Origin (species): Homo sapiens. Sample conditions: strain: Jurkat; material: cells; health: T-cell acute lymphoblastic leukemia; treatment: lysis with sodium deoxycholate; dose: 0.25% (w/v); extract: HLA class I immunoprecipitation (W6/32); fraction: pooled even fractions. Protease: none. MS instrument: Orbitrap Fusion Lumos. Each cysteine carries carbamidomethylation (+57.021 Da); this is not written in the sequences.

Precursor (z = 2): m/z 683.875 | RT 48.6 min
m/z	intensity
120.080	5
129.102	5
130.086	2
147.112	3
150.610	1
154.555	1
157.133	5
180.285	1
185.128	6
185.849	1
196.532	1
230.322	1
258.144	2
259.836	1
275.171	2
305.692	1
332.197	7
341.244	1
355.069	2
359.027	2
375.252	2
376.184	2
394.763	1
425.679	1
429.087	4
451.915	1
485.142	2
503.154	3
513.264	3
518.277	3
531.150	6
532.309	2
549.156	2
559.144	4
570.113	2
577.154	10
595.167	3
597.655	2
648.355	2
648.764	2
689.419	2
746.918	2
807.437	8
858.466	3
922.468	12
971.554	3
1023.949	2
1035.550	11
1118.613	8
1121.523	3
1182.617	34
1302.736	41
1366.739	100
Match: ALFLDKM[+15.9949]GSLQK (firm)
PTMs: oxidation on M7
Explained intensity: 66%
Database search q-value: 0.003
Source protein: Erythroid differentiation-related factor 1 (EDRF1, Q3B7T1)
Residues: 655-666
Neutral mass: 1365.735 Da
Assignments:
120.080	5	immonium F
129.102	5	y1-18
130.086	2	y1-17
147.112	3	y1
150.610	1	none
154.555	1	none
157.133	5	a2
180.285	1	none
185.128	6	b2
185.849	1	none
196.532	1	none
230.322	1	none
258.144	2	y2-17
259.836	1	none
275.171	2	y2
305.692	1	none
332.197	7	b3
341.244	1	none
355.069	2	none
359.027	2	none
375.252	2	none
376.184	2	int. FLD
394.763	1	none
425.679	1	none
429.087	4	none
451.915	1	none
485.142	2	none
503.154	3	none
513.264	3	none
518.277	3	y9^2+
531.150	6	none
532.309	2	y5
549.156	2	none
559.144	4	none
570.113	2	none
577.154	10	none
595.167	3	none
597.655	2	none
648.355	2	y11^2+
648.764	2	none
689.419	2	none
746.918	2	none
807.437	8	y7
858.466	3	y8-64
922.468	12	y8
971.554	3	y9-64
1023.949	2	none
1035.550	11	y9
1118.613	8	y10-64
1121.523	3	none
1182.617	34	y10
1302.736	41	none
1366.739	100	parent